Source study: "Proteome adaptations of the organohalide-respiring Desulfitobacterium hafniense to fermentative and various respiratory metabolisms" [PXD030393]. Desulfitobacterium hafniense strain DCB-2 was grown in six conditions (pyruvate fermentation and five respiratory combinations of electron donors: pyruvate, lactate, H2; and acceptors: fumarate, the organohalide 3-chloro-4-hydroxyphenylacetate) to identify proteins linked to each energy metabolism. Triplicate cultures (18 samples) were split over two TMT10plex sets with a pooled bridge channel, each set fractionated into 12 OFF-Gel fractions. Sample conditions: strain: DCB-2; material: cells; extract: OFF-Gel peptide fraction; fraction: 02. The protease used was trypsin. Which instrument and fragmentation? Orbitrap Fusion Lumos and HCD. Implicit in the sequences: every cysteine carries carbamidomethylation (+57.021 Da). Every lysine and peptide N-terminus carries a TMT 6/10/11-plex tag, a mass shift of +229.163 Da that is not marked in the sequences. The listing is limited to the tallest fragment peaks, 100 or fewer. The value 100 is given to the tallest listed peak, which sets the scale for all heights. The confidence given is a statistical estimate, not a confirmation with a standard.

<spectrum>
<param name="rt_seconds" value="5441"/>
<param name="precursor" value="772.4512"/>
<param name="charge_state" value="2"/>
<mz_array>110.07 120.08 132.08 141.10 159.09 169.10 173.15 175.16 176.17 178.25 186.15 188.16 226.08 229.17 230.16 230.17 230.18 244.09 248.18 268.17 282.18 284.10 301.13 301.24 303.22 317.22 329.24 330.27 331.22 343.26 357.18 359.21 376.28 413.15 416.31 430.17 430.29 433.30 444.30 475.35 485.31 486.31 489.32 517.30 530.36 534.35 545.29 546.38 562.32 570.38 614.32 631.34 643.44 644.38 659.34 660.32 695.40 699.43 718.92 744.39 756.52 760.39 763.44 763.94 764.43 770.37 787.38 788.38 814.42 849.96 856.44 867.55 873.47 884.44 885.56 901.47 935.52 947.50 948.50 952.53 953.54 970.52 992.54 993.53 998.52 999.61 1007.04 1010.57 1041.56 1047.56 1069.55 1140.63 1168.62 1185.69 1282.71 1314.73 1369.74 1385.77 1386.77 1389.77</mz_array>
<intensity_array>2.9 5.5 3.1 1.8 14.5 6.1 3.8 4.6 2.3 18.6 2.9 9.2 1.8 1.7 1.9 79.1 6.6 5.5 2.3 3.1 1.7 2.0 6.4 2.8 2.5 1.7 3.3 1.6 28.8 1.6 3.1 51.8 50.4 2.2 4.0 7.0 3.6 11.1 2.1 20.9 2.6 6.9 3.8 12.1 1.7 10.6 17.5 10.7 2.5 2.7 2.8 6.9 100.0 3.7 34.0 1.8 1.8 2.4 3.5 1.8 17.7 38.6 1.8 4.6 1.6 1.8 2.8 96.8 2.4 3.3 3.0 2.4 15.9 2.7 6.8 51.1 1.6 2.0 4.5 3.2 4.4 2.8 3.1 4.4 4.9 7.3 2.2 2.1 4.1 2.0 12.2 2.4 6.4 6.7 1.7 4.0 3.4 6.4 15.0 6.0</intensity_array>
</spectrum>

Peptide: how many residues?
The peptide has 9 residues.

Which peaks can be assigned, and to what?
376.28 (y1 +K); 475.35 (y2 +V); 546.38 (y3 +A); 643.44 (y4 +P); 756.52 (y5 +L); 885.56 (y6 +E); 999.61 (y7 +N); 1185.69 (y8 +W); 359.21 (b1 +E); 545.29 (b2 +W); 659.34 (b3 +N); 788.38 (b4 +E); 901.47 (b5 +L); 998.52 (b6 +P); 1069.55 (b7 +A); 1168.62 (b8 +V); 867.55 (y6-H2O); 770.37 (b4-H2O); 884.44 (b5-NH3); 331.22 (a1); 517.30 (a2); 631.34 (a3); 760.39 (a4); 873.47 (a5); 970.52 (a6); 1041.56 (a7); 1140.63 (a8); 763.44 (p-H2O++); 763.94 (p-NH3++); 141.10 (internal PA-CO); 169.10 (internal PA); 226.08 (internal NE-H2O); 244.09 (internal NE); 268.17 (internal PAV); 282.18 (internal LPA); 301.13 (internal WN); 357.18 (internal NEL); 430.17 (internal WNE); 159.09 (imm. W); 230.17 (whole tag)

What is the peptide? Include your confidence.
EWNELPAVK (confidence 99%)